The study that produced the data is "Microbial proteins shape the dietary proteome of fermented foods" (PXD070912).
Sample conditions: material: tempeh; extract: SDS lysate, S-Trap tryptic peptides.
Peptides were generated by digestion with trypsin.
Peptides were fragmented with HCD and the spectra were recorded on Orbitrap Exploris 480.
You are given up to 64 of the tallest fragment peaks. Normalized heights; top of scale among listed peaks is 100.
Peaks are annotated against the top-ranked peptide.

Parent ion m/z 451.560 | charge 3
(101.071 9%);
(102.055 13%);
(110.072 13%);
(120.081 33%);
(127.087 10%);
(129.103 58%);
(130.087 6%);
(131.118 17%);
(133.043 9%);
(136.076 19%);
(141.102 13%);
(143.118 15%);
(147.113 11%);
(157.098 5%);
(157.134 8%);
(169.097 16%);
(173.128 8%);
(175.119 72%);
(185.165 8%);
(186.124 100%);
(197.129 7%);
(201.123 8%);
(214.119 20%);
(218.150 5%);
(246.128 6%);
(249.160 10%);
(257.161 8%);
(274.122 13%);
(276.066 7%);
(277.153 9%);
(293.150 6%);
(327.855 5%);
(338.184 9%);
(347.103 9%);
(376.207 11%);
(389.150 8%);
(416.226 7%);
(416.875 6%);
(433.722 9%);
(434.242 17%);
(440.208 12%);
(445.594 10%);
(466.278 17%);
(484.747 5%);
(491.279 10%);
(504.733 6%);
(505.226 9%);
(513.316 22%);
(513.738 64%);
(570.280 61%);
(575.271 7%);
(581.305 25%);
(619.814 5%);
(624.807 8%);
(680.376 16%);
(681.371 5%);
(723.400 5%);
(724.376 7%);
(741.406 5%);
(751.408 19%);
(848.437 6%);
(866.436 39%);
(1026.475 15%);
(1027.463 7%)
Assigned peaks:
175.119,y1 +R
338.184,y2 +Y
466.278,y3 +K
581.305,y4 +D
680.376,y5 +V
751.408,y6 +A
376.207,y6 2+
866.436,y7 +D
433.722,y7 2+
1026.475,y8 +C(+57.02)
513.738,y8 2+
570.280,y9 2+ +L
619.814,y10 2+ +V
214.119,b2 +NV
504.733,y8-H2O 2+
505.226,y8-NH3 2+
186.124,a2
246.128,int LC(+57.02)-CO
274.122,int LC(+57.02)
276.066,int C(+57.02)D
347.103,int C(+57.02)DA
389.150,int LC(+57.02)D
133.043,immonium C(cam)
136.076,immonium Y
Peptide candidates:
  NVLC(+57.02)DAVDKYR: confident, 99%
Elemental formula: C57H93N17O19S | Theoretical neutral mass: 1351.6554 Da | Intensity explained: 56% | Bond coverage: 10 of 10 | Observed mass: 1351.658 Da | Order not shown by the fragments: none